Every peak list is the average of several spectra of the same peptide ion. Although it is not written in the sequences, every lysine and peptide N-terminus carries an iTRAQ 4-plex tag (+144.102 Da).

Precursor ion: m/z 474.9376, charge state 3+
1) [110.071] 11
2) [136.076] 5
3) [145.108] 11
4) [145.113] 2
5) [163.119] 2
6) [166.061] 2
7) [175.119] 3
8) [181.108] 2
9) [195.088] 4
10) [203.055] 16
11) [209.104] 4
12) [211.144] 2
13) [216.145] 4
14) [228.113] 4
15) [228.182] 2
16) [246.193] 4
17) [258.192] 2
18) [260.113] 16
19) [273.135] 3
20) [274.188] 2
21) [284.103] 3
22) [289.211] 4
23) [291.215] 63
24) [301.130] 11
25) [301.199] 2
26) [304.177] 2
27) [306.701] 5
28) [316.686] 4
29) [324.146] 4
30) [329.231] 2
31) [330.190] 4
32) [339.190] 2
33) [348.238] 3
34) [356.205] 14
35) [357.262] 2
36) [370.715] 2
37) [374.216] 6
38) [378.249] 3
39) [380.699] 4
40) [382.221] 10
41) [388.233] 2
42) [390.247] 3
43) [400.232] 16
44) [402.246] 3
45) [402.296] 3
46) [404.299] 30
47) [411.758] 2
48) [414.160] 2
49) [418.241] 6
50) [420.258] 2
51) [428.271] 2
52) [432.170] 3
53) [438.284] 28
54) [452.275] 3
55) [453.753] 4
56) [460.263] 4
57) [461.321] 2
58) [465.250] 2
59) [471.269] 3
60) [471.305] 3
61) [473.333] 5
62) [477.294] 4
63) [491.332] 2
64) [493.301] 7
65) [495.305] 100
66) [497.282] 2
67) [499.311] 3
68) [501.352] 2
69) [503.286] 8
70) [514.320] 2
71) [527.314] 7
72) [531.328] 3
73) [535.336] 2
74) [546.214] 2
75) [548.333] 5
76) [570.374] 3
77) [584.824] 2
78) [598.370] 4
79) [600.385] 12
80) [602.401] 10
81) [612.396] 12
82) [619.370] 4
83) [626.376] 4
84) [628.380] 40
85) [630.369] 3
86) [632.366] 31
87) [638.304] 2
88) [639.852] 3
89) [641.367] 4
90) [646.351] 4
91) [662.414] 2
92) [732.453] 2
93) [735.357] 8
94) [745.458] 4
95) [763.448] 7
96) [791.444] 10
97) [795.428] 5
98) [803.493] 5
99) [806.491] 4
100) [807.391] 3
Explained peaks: 495.305 = y3, 291.215 = y1, 628.380 = b5, 632.366 = y4, 438.284 = y2, 400.232 = b3-H2O, 600.385 = a5, 301.130 = int(YH), 145.108 = cleaved tag, 110.071 = immonium H, 791.444 = b6, 503.286 = y7 2+, 763.448 = a6, 418.241 = b3, 136.076 = immonium Y, 795.428 = y5, 195.088 = int(HG), 316.686 = y4 2+, 477.294 = y3-H2O, 216.145 = b1, 273.135 = int(YH-CO), 390.247 = a3, 274.188 = y1-NH3, 497.282 = b4-H2O, 211.144 = int(PL)
Best candidate: ATTPLYHGFK (confidence 0.99)
Modifications: only the fixed ones; Calculated monoisotopic mass: 1421.7911 Da; Bond coverage: 7 of 9; Residues whose order the peaks leave open: P4-L5

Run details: The analysed material came from Plasmodium falciparum. Fragmentation used: HCD.